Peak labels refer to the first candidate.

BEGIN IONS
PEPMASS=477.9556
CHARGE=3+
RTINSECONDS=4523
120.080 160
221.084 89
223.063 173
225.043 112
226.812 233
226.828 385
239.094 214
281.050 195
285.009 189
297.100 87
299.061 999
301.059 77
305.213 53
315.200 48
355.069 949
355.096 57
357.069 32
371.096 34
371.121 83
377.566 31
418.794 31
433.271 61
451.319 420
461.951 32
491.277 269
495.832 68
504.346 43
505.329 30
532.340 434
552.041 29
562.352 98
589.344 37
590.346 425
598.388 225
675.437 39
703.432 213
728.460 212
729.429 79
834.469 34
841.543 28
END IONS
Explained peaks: 120.08 Imm-F, 305.21 intact tag, 451.32 y1, 491.28 b2, 562.35 a3, 590.35 b3, 598.39 y2, 675.44 a4, 703.43 b4, 729.43 y3, 834.47 b5
Candidates:
1) (+304.21)-GEVLMFK(+304.21) | 0.98
PTMs: a TMTpro tag on the N-terminus and a TMTpro tag on K7 | Formula: C54[13C]14H112N10[15N]4O16S | Monoisotopic mass: 1430.8453 Da | Error: -0.2 ppm | Cleavages seen: 5 of 6 | Taxon: Bdellovibrio bacteriovorus

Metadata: Organism: Bdellovibrio bacteriovorus HD100. Sample conditions: strain: HD100 and K-12 MG1655; material: cell pellet; genotype: wild type; medium: Ca/HEPES buffer. Proteins were cut into peptides with trypsin. Instrument used: Orbitrap Fusion Lumos.